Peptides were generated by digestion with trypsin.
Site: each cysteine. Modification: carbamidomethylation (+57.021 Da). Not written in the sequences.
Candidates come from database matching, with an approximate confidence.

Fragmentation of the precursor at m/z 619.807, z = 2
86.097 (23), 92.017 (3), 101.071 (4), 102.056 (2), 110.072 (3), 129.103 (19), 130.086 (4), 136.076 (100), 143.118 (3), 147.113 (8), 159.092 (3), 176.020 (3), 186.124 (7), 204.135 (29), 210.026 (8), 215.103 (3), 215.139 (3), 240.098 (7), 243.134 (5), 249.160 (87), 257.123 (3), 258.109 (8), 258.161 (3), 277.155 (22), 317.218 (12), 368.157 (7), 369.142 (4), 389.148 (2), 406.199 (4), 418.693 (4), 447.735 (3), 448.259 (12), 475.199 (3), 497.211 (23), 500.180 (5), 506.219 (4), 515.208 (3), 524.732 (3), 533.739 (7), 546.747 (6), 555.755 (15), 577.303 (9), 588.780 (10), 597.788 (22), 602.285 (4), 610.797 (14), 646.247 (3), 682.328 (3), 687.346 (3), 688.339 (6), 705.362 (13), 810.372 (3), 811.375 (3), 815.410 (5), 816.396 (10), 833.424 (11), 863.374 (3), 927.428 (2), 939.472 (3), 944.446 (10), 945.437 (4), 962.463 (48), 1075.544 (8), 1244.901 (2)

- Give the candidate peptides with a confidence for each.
  YLEQQEMLGK
P(correct): 99%

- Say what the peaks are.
  y1+ 147.113
y2+ 204.135
y3+ 317.218
y4+ 448.259
y5+ 577.303
y6+ 705.362
y7+ 833.424
y8+ 962.463
y9+ 1075.544
b2+ 277.155
b3+ 406.199
y1-H2O+ 129.103
y1-NH3+ 130.086
y2-H2O+ 186.124
y6-H2O+ 687.346
y6-NH3+ 688.339
y7-H2O+ 815.410
y7-NH3+ 816.396
y8-H2O+ 944.446
y8-NH3+ 945.437
a2+ 249.160
internal LE-CO 215.139
internal EQ-H2O 240.098
internal LE 243.134
internal QQ 257.123
internal EQ 258.109
internal QEM 389.148
internal EQQE 515.208
immonium L/I 86.097
immonium Q 101.071
immonium E 102.056
immonium Y 136.076

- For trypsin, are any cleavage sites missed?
  There are none.